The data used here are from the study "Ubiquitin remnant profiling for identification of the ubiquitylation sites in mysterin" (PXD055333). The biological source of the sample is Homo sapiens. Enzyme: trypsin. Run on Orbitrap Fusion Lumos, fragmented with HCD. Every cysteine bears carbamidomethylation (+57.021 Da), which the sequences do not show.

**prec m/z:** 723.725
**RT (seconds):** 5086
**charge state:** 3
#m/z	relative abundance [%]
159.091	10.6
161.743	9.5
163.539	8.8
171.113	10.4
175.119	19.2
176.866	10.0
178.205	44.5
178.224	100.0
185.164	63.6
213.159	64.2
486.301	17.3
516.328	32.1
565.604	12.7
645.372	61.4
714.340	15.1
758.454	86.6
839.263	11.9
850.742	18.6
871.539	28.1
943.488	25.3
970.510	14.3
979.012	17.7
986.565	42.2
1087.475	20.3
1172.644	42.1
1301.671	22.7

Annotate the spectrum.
{"175.119": "y1", "516.328": "y3", "645.372": "y4", "758.454": "y5", "871.539": "y6", "986.565": "y7", "1172.644": "y8", "1301.671": "y9", "943.488": "y15++", "979.012": "y16++", "213.159": "b2", "970.510": "y16-NH3++", "185.164": "a2", "171.113": "VA internal", "159.091": "imm. W"}

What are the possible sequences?
LVAPTEGSLEWDILEVK[+114.0429]R - secure

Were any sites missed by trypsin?
None were missed.

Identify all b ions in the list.
b2.